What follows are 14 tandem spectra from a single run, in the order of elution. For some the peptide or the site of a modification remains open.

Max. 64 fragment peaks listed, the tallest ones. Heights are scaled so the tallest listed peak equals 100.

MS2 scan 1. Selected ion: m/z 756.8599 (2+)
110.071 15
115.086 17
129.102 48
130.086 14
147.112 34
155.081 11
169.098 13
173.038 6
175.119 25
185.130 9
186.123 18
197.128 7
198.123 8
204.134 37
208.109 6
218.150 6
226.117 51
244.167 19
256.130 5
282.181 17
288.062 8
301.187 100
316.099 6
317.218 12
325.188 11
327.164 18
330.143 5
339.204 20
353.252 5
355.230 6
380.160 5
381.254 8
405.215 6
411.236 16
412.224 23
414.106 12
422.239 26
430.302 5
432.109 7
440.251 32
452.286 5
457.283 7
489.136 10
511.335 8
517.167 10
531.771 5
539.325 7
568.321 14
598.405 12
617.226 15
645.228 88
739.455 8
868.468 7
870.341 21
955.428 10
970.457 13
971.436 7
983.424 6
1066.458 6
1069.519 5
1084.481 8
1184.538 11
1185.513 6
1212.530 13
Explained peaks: 129.102 y1-H2O+ | 130.086 y1-NH3+ | 147.112 y1+ | 155.081 b2-CH4SO+ | 186.123 y2-H2O+ | 204.134 y2+ | 301.187 y3+ | 316.099 b3+ | 327.164 internal-TQP | 330.143 internal-SGGQ | 339.204 internal-PQL | 411.236 y4-H2O+ | 440.251 internal-PQLT | 517.167 b6+ | 645.228 b7+ | 870.341 b9+ | 955.428 a10+ | 983.424 b10+ | 1066.458 b11-H2O+ | 1084.481 b11+ | 1184.538 a12+ | 1212.530 b12+
Ranked matches:
- M(+15.99)AD(-18.01)SGGQPQLTQPGK (80%)
- M(+15.99)ADS(-18.01)GGQPQLTQPGK (5%)
The fragments leave the site open.
Species: Mus musculus

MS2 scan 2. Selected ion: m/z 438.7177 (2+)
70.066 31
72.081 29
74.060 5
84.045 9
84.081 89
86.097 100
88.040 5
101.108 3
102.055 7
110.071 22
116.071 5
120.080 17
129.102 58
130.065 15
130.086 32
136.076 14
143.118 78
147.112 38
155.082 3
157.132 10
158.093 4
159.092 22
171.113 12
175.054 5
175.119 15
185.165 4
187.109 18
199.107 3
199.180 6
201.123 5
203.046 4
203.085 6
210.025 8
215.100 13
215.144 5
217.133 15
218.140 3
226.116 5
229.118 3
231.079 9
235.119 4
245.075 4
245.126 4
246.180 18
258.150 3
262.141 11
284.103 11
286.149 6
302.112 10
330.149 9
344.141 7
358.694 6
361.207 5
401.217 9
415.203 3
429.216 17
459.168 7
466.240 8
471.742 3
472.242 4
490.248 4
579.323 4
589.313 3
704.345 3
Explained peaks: 72.081 imm V | 84.081 imm K-NH3 | 88.040 imm D | 101.108 imm K | 129.102 y1-H2O+ | 130.086 y1-NH3+ | 147.112 y1+ | 159.092 imm W | 203.085 a2+ | 231.079 b2+ | 262.141 y2+ | 330.149 b3+ | 429.216 b4+
Ranked matches:
- M(+15.99)T(-18.01)VVWDK (75%)
- M(+15.99)TVVWD(-18.01)K (10%)
The fragments leave the site open.
Species: Mus musculus

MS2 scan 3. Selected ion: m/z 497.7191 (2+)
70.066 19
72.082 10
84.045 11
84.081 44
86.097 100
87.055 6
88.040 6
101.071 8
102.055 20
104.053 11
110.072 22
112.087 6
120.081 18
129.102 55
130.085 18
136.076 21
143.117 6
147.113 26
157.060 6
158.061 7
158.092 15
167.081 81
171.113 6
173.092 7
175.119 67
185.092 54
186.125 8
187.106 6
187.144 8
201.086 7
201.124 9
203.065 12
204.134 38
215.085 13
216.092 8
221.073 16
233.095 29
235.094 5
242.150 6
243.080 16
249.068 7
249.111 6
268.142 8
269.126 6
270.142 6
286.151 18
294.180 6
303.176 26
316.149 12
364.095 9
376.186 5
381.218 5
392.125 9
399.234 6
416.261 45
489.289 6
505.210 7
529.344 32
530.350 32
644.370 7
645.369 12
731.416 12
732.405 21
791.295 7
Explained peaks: 84.081 imm K-NH3 | 86.097 imm L/I | 87.055 imm N | 88.040 imm D | 104.053 imm M | 120.081 imm F | 129.102 y1-H2O+ | 130.085 y1-NH3+ | 147.113 y1+ | 186.125 y2-H2O+ | 187.106 y2-NH3+ | 204.134 y2+ | 376.186 y4+ | 392.125 b3+ | 505.210 b4+ | 791.295 b7+
Ranked matches:
- M(+15.99)FD(-18.01)LNGDGK (60%)

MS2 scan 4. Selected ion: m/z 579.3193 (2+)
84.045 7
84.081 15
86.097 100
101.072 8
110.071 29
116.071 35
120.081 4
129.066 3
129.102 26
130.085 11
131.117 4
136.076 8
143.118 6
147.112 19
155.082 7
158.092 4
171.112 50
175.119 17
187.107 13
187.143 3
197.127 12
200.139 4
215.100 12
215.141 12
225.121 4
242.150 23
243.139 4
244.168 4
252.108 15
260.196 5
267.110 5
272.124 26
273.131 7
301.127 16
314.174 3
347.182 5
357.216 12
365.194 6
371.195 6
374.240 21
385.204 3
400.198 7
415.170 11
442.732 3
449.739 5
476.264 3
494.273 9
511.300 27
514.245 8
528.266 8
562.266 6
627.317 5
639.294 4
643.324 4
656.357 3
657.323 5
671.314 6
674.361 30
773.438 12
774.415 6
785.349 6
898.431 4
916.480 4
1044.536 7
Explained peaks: 84.081 imm K-NH3 | 86.097 imm L/I | 101.072 internal-GA-CO | 110.071 imm H | 129.066 internal-GA | 129.102 y1-H2O+ | 130.085 y1-NH3+ | 136.076 imm Y | 143.118 a2+ | 147.112 y1+ | 171.112 b2+ | 187.107 internal-AE(+14.02)-CO | 215.100 internal-AE(+14.02) | 242.150 b3+ | 252.108 internal-HN | 260.196 y2+ | 272.124 internal-GAE(+14.02) | 301.127 internal-YH | 357.216 y3-NH3+ | 365.194 internal-HNL | 374.240 y3+ | 385.204 b4+ | 400.198 internal-VYH | 415.170 internal-YHN | 449.739 y7-H2O++ | 494.273 y8++ | 511.300 y4+ | 657.323 y5-NH3+ | 674.361 y5+ | 773.438 y6+ | 898.431 b8+ | 916.480 y7+ | 1044.536 y9+
Ranked matches:
- IGAE(+14.02)VYHNLK (90%)
Bonds covered: 9 of 9 | Stretches of unproven order: none

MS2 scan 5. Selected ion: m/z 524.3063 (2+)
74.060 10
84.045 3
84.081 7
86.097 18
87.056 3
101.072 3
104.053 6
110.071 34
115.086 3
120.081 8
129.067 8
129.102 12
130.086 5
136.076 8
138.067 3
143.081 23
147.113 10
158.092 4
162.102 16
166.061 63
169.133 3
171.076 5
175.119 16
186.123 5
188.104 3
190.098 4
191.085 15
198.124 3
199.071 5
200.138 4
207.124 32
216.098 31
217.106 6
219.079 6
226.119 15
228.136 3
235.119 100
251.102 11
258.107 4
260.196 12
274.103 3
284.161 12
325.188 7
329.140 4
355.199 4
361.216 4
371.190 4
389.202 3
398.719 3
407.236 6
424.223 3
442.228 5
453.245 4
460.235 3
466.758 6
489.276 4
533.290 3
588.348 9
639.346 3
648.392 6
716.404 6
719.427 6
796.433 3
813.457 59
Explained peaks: 74.060 a1+ | 84.081 imm K-NH3 | 86.097 imm L/I | 87.056 imm N | 129.102 y1-H2O+ | 130.086 y1-NH3+ | 147.113 y1+ | 188.104 a2+ | 199.071 b2-NH3+ | 216.098 b2+ | 260.196 y2+ | 648.392 y6+ | 719.427 y7+
Ranked matches:
- TNLASSTIIK (80%)

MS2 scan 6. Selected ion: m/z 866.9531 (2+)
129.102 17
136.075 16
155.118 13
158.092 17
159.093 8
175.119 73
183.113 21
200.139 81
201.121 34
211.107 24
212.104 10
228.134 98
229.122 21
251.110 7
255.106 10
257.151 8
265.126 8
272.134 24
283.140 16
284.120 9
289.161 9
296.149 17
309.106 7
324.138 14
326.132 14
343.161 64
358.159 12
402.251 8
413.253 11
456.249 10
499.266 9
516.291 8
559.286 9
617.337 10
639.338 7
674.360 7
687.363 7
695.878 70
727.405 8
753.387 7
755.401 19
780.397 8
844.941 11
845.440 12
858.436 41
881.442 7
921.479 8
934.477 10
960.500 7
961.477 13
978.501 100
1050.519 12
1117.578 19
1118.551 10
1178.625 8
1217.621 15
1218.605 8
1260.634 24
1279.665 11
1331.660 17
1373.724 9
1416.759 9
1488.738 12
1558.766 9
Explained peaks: 136.075 imm Y | 158.092 y1-NH3+ | 175.119 y1+ | 200.139 a2+ | 211.107 b2-NH3+ | 228.134 b2+ | 257.151 internal-IE(+14.02) | 272.134 y2-NH3+ | 289.161 y2+ | 326.132 b3-NH3+ | 343.161 b3+ | 402.251 y3+ | 413.253 internal-IE(+14.02)R | 456.249 b4+ | 499.266 y4-NH3+ | 516.291 y4+ | 559.286 y9-NH3++ | 617.337 y5+ | 639.338 y10++ | 687.363 y11-NH3++ | 695.878 y11++ | 727.405 a6+ | 753.387 y12++ | 755.401 b6+ | 780.397 y6+ | 858.436 precursor-NH3++ | 881.442 y7+ | 960.500 y8-H2O+ | 961.477 y8-NH3+ | 978.501 y8+ | 1117.578 y9-NH3+ | 1217.621 b10+ | 1260.634 y10-NH3+ | 1331.660 b11+ | 1373.724 y11-NH3+ | 1488.738 y12-NH3+ | 1558.766 b13+
Ranked matches:
- NLDIE(+14.02)RPTYTNLNR (90%)
Bonds covered: 11 of 13 | Stretches of unproven order: N1-L2, E5-R6

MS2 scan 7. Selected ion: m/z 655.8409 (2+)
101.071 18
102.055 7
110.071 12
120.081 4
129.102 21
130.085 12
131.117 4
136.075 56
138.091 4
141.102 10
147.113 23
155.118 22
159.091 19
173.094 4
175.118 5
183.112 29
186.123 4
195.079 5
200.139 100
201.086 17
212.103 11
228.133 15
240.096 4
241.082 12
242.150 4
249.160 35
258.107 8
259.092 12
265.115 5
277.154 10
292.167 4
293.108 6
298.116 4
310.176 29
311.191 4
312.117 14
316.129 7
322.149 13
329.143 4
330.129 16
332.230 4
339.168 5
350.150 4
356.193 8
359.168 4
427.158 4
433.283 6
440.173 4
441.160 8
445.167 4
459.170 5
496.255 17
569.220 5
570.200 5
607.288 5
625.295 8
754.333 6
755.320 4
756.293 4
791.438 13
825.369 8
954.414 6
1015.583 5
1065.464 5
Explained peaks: 102.055 imm E | 120.081 imm F | 129.102 y1-H2O+ | 130.085 y1-NH3+ | 136.075 imm Y | 147.113 y1+ | 249.160 a2+ | 277.154 b2+ | 332.230 y3+ | 359.168 internal-PNF | 791.438 y7+
Ranked matches:
- LYENPNFTGKK (70%)

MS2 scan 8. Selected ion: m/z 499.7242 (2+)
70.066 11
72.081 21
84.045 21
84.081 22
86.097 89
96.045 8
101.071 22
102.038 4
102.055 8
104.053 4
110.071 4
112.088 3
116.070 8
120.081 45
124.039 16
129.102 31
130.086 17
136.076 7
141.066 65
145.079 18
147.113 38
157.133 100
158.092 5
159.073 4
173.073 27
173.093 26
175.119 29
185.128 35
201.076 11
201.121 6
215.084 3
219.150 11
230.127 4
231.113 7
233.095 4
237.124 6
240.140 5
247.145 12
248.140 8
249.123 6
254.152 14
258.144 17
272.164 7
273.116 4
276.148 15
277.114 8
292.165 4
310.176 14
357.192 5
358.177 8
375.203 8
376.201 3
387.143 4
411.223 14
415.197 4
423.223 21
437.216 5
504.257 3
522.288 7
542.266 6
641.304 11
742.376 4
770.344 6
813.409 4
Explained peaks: nothing assigned
Ranked matches: no peptide assigned

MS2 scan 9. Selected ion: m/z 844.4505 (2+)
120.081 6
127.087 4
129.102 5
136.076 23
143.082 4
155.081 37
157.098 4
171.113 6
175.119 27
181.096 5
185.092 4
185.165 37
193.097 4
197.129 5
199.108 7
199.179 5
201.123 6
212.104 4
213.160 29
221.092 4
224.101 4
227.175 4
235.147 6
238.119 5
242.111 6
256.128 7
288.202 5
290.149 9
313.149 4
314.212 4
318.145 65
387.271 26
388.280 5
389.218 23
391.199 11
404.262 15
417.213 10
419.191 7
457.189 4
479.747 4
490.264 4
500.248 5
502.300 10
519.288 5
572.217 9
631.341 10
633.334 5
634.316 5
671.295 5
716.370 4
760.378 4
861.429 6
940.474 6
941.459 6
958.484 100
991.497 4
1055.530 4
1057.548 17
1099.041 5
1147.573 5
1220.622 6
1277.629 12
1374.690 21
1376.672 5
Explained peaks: 127.087 internal-PG-CO | 136.076 imm Y | 155.081 internal-PG | 171.113 internal-TP-CO | 175.119 y1+ | 181.096 internal-TP-H2O | 185.165 a2+ | 193.097 internal-GY-CO | 197.129 internal-VP | 199.108 internal-TP | 201.123 internal-VT | 213.160 b2+ | 221.092 internal-GY | 238.119 internal-TPG-H2O | 256.128 internal-TPG | 288.202 y2+ | 314.212 b3+ | 318.145 internal-PGY | 387.271 y3+ | 417.213 internal-PGYV | 419.191 internal-TPGY | 457.189 internal-PTEQ(+0.98) | 479.747 y8++ | 502.300 y4+ | 572.217 internal-PTEQ(+0.98)D | 631.341 b6+ | 760.378 y6+ | 861.429 y7+ | 940.474 y8-H2O+ | 941.459 y8-NH3+ | 958.484 y8+ | 1057.548 b10+ | 1220.622 y10+ | 1277.629 y11+ | 1374.690 y12+
Ranked matches:
- LVTPGYVPTEQ(+0.98)DVLR (98%)
Bonds covered: 13 of 14 | Species: Mus musculus | Stretches of unproven order: L1-V2

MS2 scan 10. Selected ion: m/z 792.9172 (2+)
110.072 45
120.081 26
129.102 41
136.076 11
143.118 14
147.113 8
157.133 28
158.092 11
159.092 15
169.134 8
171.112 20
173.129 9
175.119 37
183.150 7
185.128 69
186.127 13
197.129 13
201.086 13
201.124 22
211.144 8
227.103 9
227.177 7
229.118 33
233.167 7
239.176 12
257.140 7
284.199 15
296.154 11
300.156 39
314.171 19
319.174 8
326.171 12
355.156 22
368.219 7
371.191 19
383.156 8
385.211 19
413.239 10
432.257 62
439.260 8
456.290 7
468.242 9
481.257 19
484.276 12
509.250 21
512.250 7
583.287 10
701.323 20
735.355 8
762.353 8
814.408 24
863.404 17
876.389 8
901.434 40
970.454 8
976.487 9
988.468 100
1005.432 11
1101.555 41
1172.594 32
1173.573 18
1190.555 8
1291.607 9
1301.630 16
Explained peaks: 143.118 internal-AV-CO | 157.133 a2+ | 158.092 y1-NH3+ | 171.112 internal-AV | 173.129 internal-LS-CO | 175.119 y1+ | 185.128 b2+ | 201.086 internal-EA | 201.124 internal-LS | 229.118 internal-VE | 284.199 b3+ | 300.156 internal-AVE | 314.171 internal-EAL | 319.174 y3+ | 371.191 internal-AVEA | 383.156 internal-LDGD(-18.01) | 413.239 b4+ | 432.257 y4+ | 484.276 b5+ | 512.250 y5-NH3+ | 701.323 y7+ | 814.408 y8+ | 901.434 y9+ | 970.454 y10-H2O+ | 988.468 y10+ | 1101.555 y11+ | 1172.594 y12+ | 1301.630 y13+
Ranked matches:
- LAVEALSSLDGD(-18.01)LSGR (50%)
- LAVEALSSLD(-18.01)GDLSGR (40%)
The fragments leave the site open.
Species: Mus musculus

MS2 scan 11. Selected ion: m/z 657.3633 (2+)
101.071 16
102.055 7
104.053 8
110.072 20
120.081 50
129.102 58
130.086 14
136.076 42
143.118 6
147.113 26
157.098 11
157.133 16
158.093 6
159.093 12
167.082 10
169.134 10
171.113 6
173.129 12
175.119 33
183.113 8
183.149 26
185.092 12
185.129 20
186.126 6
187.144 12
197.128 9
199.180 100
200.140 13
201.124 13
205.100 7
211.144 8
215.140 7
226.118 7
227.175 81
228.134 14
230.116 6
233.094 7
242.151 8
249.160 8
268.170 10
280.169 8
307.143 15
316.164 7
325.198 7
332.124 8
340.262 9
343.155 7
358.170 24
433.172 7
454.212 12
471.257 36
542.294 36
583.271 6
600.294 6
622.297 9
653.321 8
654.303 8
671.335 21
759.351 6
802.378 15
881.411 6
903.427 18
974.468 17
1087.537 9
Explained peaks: 102.055 imm E | 104.053 imm M | 129.102 y1-H2O+ | 130.086 y1-NH3+ | 147.113 y1+ | 157.133 internal-LA-CO | 185.129 internal-LA | 199.180 a2+ | 205.100 internal-TM-CO | 227.175 b2+ | 233.094 internal-TM | 340.262 b3+ | 358.170 y4+ | 433.172 internal-ATME | 471.257 y5+ | 542.294 y6+ | 653.321 y7-H2O+ | 654.303 y7-NH3+ | 671.335 y7+ | 802.378 y8+ | 903.427 y9+ | 974.468 y10+ | 1087.537 y11+
Ranked matches:
- LLLATMEALN(-17.03)GGK (70%)

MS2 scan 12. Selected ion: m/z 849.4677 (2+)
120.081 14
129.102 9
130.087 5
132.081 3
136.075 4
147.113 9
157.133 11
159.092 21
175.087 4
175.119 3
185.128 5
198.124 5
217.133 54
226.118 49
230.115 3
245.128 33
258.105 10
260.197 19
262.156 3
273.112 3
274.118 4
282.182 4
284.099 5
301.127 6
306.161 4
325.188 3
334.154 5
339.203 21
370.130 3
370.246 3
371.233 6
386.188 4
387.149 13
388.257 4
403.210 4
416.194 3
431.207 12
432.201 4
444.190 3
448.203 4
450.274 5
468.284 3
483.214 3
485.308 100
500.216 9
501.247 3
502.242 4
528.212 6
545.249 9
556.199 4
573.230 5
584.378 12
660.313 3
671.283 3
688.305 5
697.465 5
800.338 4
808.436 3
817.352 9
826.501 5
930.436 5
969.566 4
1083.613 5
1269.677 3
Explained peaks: 120.081 imm F | 129.102 y1-H2O+ | 130.087 y1-NH3+ | 147.113 y1+ | 157.133 a2+ | 159.092 imm W | 185.128 b2+ | 260.197 y2+ | 282.182 b3+ | 325.188 internal-VPQ | 339.203 internal-PQI | 370.246 y3-H2O+ | 371.233 y3-NH3+ | 388.257 y3+ | 431.207 internal-PFW | 444.190 internal-WNE(+14.02) | 468.284 y4-NH3+ | 485.308 y4+ | 545.249 internal-PFWN | 573.230 internal-WNE(+14.02)E | 584.378 y5+ | 697.465 y6+ | 817.352 internal-PFWNE(+14.02)E | 826.501 y7+ | 969.566 y8+ | 1083.613 y9+ | 1269.677 y10+
Ranked matches:
- ALPFWNE(+14.02)EIVPQIK (85%)
Bonds covered: 12 of 13 | Species: Mus musculus | Stretches of unproven order: A1-L2

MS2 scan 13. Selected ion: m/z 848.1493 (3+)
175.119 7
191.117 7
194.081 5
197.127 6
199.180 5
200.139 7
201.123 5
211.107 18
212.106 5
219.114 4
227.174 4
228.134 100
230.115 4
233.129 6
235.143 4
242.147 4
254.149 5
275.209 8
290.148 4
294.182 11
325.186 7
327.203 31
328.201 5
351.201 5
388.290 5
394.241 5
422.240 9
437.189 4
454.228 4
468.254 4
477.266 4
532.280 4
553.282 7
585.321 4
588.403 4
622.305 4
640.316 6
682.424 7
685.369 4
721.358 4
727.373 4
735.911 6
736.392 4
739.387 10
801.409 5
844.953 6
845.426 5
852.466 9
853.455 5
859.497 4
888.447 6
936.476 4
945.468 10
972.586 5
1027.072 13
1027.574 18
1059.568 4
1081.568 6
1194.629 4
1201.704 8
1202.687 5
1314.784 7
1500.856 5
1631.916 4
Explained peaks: 197.127 internal-PV | 199.180 internal-LL-CO | 200.139 a2+ | 201.123 internal-SL | 211.107 b2-NH3+ | 227.174 internal-LL | 228.134 b2+ | 242.147 internal-QL | 254.149 internal-PVG | 275.209 y2+ | 325.186 internal-PVGA | 327.203 b3+ | 351.201 internal-PPVG | 388.290 y3+ | 588.403 y5+ | 972.586 y8+ | 1027.072 y19++ | 1027.574 y19++ 13C | 1201.704 y10+ | 1314.784 y11+ | 1631.916 y14+
Ranked matches:
- VQVYPPVGAMSVLTQLQE(+14.02)SLLKK (40%)

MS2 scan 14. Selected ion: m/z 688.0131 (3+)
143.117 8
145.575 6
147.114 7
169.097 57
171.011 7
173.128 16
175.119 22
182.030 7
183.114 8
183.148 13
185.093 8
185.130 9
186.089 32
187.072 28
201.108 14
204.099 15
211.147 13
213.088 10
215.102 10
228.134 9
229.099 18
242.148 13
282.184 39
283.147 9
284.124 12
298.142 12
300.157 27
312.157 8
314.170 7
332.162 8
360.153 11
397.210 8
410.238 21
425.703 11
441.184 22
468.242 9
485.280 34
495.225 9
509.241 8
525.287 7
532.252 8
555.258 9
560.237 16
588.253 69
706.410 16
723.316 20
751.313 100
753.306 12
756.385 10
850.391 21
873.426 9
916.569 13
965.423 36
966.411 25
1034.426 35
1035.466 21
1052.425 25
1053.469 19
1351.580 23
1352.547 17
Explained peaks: 169.097 internal-PA | 183.114 b2-CH4SO+ | 185.130 internal-IA | 186.089 y2-H2O+ | 187.072 y2-NH3+ | 204.099 y2+ | 211.147 internal-LP | 215.102 internal-VD | 229.099 b2-H2O+ | 282.184 internal-LPA | 300.157 y3-NH3+ | 441.184 b4+ | 468.242 y5-NH3+ | 485.280 y5+ | 588.253 b5+ | 751.313 b6+ | 850.391 b7+ | 965.423 b8+ | 1034.426 b9-H2O+ | 1052.425 b9+ | 1351.580 b12+
Ranked matches:
- M(+15.99)VPD(-18.01)FYVDSIADLLPALQG (80%)

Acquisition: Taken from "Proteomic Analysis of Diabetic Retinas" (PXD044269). Sample source (organism): Mus musculus. Sample conditions: strain: C57BL/6J; material: retina; extract: global proteome (no glycan enrichment). enzyme=trypsin. Instrument: LTQ Orbitrap Velos, HCD.